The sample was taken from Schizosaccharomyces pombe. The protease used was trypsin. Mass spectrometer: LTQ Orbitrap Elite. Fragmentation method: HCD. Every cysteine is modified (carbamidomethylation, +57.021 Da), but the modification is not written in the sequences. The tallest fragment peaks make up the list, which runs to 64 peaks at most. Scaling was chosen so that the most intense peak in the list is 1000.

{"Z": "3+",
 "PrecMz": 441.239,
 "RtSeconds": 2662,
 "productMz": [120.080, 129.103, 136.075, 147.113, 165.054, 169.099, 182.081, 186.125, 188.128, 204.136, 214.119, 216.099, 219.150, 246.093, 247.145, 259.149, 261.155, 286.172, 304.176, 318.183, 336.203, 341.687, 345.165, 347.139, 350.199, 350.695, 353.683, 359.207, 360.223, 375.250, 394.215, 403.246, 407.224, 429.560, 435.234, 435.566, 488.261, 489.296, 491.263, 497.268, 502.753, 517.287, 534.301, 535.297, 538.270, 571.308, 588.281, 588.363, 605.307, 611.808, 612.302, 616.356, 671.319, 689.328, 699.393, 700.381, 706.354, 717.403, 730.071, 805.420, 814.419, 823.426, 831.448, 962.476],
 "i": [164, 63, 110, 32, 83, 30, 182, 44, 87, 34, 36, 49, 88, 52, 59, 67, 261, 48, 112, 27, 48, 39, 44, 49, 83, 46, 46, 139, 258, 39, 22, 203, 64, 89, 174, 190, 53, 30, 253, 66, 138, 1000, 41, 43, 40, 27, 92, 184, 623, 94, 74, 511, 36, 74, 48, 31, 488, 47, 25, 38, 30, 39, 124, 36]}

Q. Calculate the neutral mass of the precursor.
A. 1320.695 Da, which is the difference m/z − 1.00728 multiplied by 3.

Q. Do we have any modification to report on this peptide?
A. No reportable modification.

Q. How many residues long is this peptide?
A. Peptide length = 12 residues.

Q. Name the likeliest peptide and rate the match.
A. RFVNVTNMVGGK
Assignment confidence: 99%

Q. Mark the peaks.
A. 120.08: imm(F), 129.10: y1-H2O, 147.11: y1, 186.13: y2-H2O, 204.14: y2, 214.12: int. VN, 216.10: int. TN, 219.15: int. FV-CO, 246.09: int. NM, 247.15: int. FV, 259.15: b4++, 261.16: y3, 304.18: b2, 345.17: y7-NH3++, 347.14: int. TNM, 350.20: b6-H2O++, 350.70: b6-NH3++, 353.68: y7++, 359.21: b6++, 360.22: y4, 375.25: a3, 394.22: y8-H2O++, 403.25: b3, 407.22: b7-H2O++, 435.23: precursor-H2O+++, 435.57: precursor-NH3+++, 489.30: a4, 491.26: y5, 517.29: b4, 588.28: y6-NH3, 588.36: a5, 605.31: y6, 616.36: b5, 689.33: y7-NH3, 699.39: b6-H2O, 700.38: b6-NH3, 706.35: y7, 717.40: b6, 805.42: y8, 814.42: b7-NH3, 831.45: b7, 962.48: b8

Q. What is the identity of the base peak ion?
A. The peak at m/z 517.287 is b4: the first 4 residues (RFVN), charge 1+.

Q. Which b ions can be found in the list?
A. b2, b3, b4, b5, b6, b7 and b8.